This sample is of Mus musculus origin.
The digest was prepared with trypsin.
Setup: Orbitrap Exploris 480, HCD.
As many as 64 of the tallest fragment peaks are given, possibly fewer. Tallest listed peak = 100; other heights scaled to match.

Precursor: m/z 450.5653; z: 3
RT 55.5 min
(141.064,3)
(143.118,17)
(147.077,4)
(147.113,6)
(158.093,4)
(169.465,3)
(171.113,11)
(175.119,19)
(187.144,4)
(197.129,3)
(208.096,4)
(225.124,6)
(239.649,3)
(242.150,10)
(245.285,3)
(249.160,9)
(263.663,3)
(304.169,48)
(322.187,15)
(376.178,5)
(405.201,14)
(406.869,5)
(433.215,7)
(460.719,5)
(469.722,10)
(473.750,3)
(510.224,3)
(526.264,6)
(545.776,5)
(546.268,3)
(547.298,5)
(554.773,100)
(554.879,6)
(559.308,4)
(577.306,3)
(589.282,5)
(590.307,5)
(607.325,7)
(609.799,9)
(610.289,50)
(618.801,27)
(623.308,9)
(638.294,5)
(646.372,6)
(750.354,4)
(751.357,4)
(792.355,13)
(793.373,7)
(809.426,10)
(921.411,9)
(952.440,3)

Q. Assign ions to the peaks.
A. 143.12 internal-GL-CO, 158.09 y1-NH3, 171.11 internal-GL, 175.12 y1, 225.12 b2-NH3, 239.65 y3^2+, 242.15 b2, 304.17 y4^2+, 322.19 y2, 405.20 y6^2+, 460.72 y7-H2O^2+, 469.72 y7^2+, 526.26 y8^2+, 545.78 y9-H2O^2+, 546.27 y9-NH3^2+, 554.77 y9^2+, 590.31 y4-NH3, 607.33 y4, 609.80 y10-H2O^2+, 610.29 y10-NH3^2+, 618.80 y10^2+, 792.36 y6-NH3, 921.41 y7-NH3

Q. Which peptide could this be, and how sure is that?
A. LQGLESDERFR
Probability correct: 99%

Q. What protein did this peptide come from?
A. Peroxiredoxin-4 (Prdx4, O08807), residues 38 to 48.